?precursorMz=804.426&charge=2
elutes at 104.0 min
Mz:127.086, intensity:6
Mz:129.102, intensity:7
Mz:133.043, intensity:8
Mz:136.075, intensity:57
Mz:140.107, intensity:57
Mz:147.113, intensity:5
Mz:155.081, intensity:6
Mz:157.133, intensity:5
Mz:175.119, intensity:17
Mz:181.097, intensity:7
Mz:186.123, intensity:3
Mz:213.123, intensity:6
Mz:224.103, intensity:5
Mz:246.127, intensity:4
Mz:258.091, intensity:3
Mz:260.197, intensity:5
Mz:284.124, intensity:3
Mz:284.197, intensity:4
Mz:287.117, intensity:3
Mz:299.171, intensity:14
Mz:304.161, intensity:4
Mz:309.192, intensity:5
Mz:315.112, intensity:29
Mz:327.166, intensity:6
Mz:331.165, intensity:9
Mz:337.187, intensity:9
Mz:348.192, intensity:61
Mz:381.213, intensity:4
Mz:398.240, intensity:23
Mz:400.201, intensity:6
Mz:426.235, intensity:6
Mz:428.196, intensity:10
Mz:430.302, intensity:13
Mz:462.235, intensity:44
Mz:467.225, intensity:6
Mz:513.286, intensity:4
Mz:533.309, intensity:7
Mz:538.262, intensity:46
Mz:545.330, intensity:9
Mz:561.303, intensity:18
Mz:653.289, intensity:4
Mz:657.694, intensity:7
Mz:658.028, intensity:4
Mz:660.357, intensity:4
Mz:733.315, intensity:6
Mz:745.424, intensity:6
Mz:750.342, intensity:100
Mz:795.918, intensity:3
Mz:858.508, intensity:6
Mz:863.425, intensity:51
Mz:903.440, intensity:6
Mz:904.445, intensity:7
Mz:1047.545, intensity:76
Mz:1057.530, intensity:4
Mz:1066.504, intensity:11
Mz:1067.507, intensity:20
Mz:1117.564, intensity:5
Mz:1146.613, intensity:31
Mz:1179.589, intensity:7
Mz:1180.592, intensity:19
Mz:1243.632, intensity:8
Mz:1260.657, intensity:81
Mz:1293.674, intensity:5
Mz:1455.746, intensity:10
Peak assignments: imm Y at 136.075 | y1 at 175.119 | internal PDA at 284.124 | internal VK(+56.03) at 284.197 | internal K(+56.03)N at 299.171 | y2 at 304.161 | b2-17 at 331.165 | b2 at 348.192 | internal K(+56.03)NV at 398.240 | b3 at 462.235 | y3 at 467.225 | a4 at 533.309 | y4 at 538.262 | b4 at 561.303 | y5 at 653.289 | y6-17 at 733.315 | b5 at 745.424 | y6 at 750.342 | precursor-17(2+) at 795.918 | b6 at 858.508 | y7 at 863.425 | y8 at 1047.545 | y9 at 1146.613 | y10-17 at 1243.632 | y10 at 1260.657
Interpretation: YK(+56.03)NVK(+56.03)LPDAYER
Assignment confidence: 0.90
PTMs: propionylation on K2 and propionylation on K5
Chemical formula: C74H114N18O22
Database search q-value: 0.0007
From protein: Glucose-6-phosphate 1-dehydrogenase (G6PD, P11413)
Location: 428-439
Species: Homo sapiens
Order not shown by the fragments: Y1-K2

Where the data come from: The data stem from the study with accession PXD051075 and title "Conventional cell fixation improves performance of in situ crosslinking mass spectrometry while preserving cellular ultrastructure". Species listed for the study: Escherichia coli and Homo sapiens. Recorded for this sample: strain: A549; material: cells; treatment: no fixation; dose: 1 mM labeling reagent; time: 30 min labeling; medium: Ham's F-12K with 10% FBS. Digestion was done with trypsin. The fragmentation method was HCD, and the measurements were made on Orbitrap Eclipse.